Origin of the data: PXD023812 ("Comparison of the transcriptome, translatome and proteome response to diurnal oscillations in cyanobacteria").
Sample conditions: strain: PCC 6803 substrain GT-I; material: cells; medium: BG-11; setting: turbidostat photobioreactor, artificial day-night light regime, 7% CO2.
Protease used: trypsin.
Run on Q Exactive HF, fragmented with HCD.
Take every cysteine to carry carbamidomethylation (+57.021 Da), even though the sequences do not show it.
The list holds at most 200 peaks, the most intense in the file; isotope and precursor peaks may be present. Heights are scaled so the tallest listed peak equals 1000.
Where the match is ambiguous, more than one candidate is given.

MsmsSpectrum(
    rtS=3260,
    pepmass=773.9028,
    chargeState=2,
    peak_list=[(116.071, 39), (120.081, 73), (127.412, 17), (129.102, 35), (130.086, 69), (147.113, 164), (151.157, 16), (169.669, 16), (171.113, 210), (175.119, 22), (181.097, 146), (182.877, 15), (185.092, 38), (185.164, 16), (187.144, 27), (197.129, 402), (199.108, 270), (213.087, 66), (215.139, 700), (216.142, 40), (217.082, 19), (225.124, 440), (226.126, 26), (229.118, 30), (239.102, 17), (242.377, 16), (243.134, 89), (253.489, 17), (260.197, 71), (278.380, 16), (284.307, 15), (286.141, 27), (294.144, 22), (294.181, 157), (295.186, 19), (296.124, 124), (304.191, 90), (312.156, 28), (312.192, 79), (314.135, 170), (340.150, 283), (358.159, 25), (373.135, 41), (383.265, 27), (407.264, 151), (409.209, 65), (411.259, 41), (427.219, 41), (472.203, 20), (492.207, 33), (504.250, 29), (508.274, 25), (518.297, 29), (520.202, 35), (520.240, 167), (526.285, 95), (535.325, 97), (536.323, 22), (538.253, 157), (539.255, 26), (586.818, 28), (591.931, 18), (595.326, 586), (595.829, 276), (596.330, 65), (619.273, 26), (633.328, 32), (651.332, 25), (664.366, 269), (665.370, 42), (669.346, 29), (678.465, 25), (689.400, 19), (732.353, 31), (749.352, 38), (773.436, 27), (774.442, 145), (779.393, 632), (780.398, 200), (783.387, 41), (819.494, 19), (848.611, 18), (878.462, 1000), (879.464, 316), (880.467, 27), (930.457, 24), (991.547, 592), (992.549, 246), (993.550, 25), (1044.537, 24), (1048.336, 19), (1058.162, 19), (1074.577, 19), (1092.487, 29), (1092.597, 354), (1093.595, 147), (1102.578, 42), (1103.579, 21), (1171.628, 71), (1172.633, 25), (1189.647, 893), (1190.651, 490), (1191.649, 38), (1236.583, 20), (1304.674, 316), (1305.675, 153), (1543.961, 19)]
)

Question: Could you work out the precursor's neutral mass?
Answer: That works out to 1545.791 Da: (m/z − 1.00728) × 2.

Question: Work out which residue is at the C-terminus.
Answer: K, that is, lysine.

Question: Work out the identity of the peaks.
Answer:
ion	m/z
y7	878.462
y10	1189.647
a2	215.139
y6	779.393
y8	991.547
y10 2+	595.326
y10 isotope	1190.651
b2-H2O	225.124
y9	1092.597
y7 isotope	879.464
y11	1304.674
b3-H2O	340.150
y10 2+ isotope	595.829
int. PT	199.108
y5	664.366
y8 isotope	992.549
int. PT-CO	171.113
y6 isotope	780.398
int. DPT	314.135
y1	147.113
int. PTL-H2O	294.181
b5-H2O	538.253
y11 isotope	1305.675
y3	407.264
y9 isotope	1093.595
int. PT-H2O	181.097
int. DPT-H2O	296.124
y4	535.325
int. PTLVN(+0.98)	526.285
b2	243.134
int. PTL	312.192
imm F	120.081
y2	260.197
y10-H2O	1171.628
y1-NH3	130.086
int. DP	213.087
y10 2+ 2nd isotope	596.330
y5 isotope	665.370
int. LDPT	427.219
int. PTLV	411.259
int. N(+0.98)EQ	373.135
a2 isotope	216.142
y10 2nd isotope	1191.649
int. DP-CO	185.092
int. N(+0.98)EQF	520.202
y1-H2O	129.102
int. LD	229.118
y4-NH3	518.297
b6	669.346
y10-NH3 2+	586.818
y7 2nd isotope	880.467
b5-H2O isotope	539.255
b2-H2O isotope	226.126
y8 2nd isotope	993.550
y10-H2O isotope	1172.633
b3	358.159
b6-H2O	651.332
int. VN(+0.98)EQ	472.203
int. PTL-H2O isotope	295.186
y9-H2O	1074.577

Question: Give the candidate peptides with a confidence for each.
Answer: ELDPTLVN(+0.98)EQFLK
P(correct): 0.99

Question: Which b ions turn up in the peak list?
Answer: b2, b3 and b6.

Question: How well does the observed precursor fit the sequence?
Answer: The theoretical value, m/z 773.9036, yields a relative error of -1.0 ppm.

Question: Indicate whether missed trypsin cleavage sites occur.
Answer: None were missed.

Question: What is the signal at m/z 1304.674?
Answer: m/z 1304.674 corresponds to y11, i.e. the last 11 residues (DPTLVNEQFLK), charge 1+.